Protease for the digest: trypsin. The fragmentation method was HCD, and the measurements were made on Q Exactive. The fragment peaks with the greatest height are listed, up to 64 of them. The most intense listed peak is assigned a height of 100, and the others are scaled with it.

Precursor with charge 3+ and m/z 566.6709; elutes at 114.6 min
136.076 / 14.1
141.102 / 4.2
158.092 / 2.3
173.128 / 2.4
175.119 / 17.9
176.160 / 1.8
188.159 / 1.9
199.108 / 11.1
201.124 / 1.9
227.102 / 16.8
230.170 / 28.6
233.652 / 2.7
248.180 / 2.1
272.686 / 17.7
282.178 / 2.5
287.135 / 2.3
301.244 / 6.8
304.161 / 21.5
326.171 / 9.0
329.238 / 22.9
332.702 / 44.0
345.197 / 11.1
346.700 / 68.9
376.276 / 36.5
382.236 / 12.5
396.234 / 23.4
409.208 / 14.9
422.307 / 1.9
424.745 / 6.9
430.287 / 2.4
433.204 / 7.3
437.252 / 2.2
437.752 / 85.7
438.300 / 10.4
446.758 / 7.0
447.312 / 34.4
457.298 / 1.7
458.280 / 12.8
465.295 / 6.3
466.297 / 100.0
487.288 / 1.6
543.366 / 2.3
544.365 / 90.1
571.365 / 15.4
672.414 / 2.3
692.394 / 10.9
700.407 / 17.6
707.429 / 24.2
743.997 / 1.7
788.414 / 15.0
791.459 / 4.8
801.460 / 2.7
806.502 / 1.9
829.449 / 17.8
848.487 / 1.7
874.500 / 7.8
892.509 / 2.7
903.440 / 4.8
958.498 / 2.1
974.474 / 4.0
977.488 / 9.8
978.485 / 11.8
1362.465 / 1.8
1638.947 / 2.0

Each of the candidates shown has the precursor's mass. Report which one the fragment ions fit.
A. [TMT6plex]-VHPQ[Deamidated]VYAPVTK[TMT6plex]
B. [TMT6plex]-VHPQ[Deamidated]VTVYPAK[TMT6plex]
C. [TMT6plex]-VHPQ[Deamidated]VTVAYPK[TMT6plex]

Pick B, [TMT6plex]-VHPQ[Deamidated]VTVYPAK[TMT6plex]. The counts of b and y ions that match are 9 for A, 16 for B and 13 for C.

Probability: 99%
What each peak is: 136.076 Y immonium, 173.128 VT-CO internal, 199.108 PQ[Deamidated]-CO internal, 201.124 VT internal, 227.102 PQ[Deamidated] internal, 230.170 whole tag, 233.652 b2^2, 272.686 y3^2, 282.178 b3^2, 301.244 a1, 326.171 PQ[Deamidated]V internal, 329.238 b1, 346.700 b4^2, 376.276 y1, 396.234 b5^2, 430.287 y2-NH3, 437.752 b6-H2O^2, 438.300 a2, 446.758 b6^2, 447.312 y2, 466.297 b2, 487.288 b7-H2O^2, 544.365 y3, 692.394 b4, 707.429 y4, 791.459 b5, 806.502 y5, 874.500 b6-H2O, 892.509 b6